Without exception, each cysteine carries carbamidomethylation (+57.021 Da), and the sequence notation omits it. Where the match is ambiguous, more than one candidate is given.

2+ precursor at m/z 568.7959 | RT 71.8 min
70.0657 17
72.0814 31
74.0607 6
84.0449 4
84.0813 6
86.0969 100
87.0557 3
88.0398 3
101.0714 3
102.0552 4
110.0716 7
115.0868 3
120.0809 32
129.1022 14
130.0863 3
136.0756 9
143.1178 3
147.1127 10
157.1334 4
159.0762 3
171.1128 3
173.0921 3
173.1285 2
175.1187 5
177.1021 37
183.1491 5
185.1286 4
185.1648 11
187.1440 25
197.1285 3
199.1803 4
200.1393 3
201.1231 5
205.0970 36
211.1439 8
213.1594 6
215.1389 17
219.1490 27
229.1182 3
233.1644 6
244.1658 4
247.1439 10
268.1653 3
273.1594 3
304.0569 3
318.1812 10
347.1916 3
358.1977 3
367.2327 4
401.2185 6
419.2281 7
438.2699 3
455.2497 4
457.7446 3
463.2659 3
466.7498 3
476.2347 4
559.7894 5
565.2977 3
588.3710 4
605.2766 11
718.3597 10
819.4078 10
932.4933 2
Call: GFLTIEEAEK [confident]
Modifications: none
Precursor error: +1.0 ppm
Cleavages seen: 7 of 9
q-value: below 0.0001
Organism: Cryptococcus neoformans
Neutral mass: 1135.577 Da
Residues whose order the peaks leave open: G1-F2, A8-E9
Assignments:
74.0607	immonium T
84.0449	immonium E-18
84.0813	immonium K-17
86.0969	immonium L/I
102.0552	immonium E
120.0809	immonium F
129.1022	y_1-18
130.0863	y_1-17
147.1127	y_1
177.1021	a_2
187.1440	internal-LT-28
197.1285	internal-LT-18
205.0970	b_2
215.1389	internal-LT
318.1812	b_3
347.1916	y_3
401.2185	b_4-18
419.2281	b_4
457.7446	y_8-18(2+)
466.7498	y_8(2+)
476.2347	y_4
559.7894	precursor-18(2+)
605.2766	y_5
718.3597	y_6
819.4078	y_7
932.4933	y_8

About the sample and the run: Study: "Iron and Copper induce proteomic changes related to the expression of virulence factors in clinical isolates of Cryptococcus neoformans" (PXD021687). The sample under study is from Cryptococcus neoformans VNI. Experimental condition: strain: clinical isolate 2807 (VNI); material: cytoplasmic protein extract of yeast cells; medium: minimal medium. Protease for the digest: trypsin. The experiment used Q Exactive HF as its mass spectrometer.